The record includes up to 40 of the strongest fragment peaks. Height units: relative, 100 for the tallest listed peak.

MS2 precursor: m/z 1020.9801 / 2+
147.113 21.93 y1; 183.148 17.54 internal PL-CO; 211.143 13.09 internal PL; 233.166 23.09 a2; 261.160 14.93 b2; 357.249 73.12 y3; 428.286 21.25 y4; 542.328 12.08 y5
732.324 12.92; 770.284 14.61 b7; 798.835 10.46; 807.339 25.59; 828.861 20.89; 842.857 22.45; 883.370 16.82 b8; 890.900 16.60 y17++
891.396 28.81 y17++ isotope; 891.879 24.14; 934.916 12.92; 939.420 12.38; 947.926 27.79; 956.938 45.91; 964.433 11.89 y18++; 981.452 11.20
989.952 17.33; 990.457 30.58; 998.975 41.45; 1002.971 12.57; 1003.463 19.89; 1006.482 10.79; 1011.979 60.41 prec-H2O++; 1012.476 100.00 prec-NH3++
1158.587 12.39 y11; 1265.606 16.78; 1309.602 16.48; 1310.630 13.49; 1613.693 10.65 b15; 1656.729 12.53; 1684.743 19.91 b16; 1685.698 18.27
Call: IFNNGADLSGITEENAPLK, carrying a calcium ion in place of two protons (+37.947 Da) at an undetermined site - tentative, 40%

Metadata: The biological source of the sample is Mus musculus. Conditions of this sample: genotype: wild type; material: platelet releasate; treatment: thrombin 0.5 U/ml; time: 5 min; sex: male. The enzyme used for digestion was trypsin. Peptides were fragmented with HCD and the spectra were recorded on Q Exactive HF.